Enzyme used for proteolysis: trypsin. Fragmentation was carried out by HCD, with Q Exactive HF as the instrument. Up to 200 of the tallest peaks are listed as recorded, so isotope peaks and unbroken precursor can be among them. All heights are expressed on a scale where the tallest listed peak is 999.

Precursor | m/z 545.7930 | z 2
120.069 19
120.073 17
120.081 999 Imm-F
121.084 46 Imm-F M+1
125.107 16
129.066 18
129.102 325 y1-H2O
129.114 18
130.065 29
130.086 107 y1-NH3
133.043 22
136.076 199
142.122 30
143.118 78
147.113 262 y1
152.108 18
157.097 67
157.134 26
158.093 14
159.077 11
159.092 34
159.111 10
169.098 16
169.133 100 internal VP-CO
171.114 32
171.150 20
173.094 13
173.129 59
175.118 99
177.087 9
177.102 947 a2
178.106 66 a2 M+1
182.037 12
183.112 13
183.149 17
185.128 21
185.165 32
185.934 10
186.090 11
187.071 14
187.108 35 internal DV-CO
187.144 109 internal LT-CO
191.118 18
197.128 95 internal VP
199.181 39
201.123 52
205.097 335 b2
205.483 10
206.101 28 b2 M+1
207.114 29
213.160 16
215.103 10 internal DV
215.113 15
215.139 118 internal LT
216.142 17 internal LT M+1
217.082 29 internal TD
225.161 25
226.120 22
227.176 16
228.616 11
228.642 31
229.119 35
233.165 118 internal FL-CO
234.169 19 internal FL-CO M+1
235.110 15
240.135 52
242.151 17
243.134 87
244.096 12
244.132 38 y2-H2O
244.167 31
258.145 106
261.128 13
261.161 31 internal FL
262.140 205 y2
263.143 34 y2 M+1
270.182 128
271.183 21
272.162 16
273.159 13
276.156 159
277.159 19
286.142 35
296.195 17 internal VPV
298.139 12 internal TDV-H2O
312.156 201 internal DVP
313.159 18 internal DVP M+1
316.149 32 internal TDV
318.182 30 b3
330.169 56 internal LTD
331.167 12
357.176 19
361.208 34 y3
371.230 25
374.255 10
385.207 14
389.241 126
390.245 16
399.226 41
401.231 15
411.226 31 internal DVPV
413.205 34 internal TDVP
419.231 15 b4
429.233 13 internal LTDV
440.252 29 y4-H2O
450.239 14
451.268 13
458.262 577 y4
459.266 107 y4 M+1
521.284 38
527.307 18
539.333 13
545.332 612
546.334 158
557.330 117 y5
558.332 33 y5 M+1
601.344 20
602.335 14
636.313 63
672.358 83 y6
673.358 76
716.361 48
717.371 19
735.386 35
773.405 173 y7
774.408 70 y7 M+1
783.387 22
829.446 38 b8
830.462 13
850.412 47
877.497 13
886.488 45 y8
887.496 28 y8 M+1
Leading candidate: GFLTDVPVDK (prob. 99%)
Modified residues: none
Elemental formula: C50H79N11O16
Bonds covered: 8 of 9
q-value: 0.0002
Order taken from the database: G1-F2
Apparently also in the isolation window: AGLDVDAFAGR/2 at m/z 546.28, with b2 129.066, y1 175.118, b3 242.151, b4 357.176, y5 521.284, y6 636.313, y8 850.412